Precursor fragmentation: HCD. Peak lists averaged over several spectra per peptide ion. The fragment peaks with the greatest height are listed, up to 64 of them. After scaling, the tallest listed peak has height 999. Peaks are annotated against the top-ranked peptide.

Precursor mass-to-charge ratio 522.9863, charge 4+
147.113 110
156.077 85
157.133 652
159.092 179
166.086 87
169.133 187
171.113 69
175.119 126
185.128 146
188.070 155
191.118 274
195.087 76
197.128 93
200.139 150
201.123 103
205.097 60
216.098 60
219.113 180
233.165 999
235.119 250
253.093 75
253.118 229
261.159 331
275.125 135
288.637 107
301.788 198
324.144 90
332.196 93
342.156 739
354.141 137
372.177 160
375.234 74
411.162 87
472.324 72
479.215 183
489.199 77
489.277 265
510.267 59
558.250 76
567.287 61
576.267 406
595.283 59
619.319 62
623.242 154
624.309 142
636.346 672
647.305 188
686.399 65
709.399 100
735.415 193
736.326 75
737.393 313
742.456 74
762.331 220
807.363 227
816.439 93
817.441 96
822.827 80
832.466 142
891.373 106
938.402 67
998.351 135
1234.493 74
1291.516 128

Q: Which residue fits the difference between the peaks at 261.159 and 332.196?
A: Measured gap 71.037 versus residue mass 71.037: a match to alanine (A).

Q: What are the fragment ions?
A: 205.097 (y1), 342.156 (y2), 479.215 (y3), 576.267 (y4), 288.637 (y4++), 647.305 (y5), 762.331 (y6), 891.373 (y7), 1234.493 (y10), 1291.516 (y11), 822.827 (y14++), 261.159 (b2), 332.196 (b3), 324.144 (y2-H2O), 558.250 (y4-H2O), 233.165 (a2), 354.141 (internal TDH), 372.177 (internal PHH), 411.162 (internal TDHG), 159.092 (W immonium)

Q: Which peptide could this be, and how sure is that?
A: LFAITDHGPDMEDAPHHW
ID confidence: 99%

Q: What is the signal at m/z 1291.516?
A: Peak at m/z 1291.516, assigned y11: the last 11 residues (GPDMEDAPHHW), charge 1+.

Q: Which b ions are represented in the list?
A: b2 and b3.

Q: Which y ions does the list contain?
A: y1, y2, y3, y4, y5, y6, y7, y10, y11 and y14.

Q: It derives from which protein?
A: Probable phosphatase YcdX (ycdX, P75914), residues 34 to 51.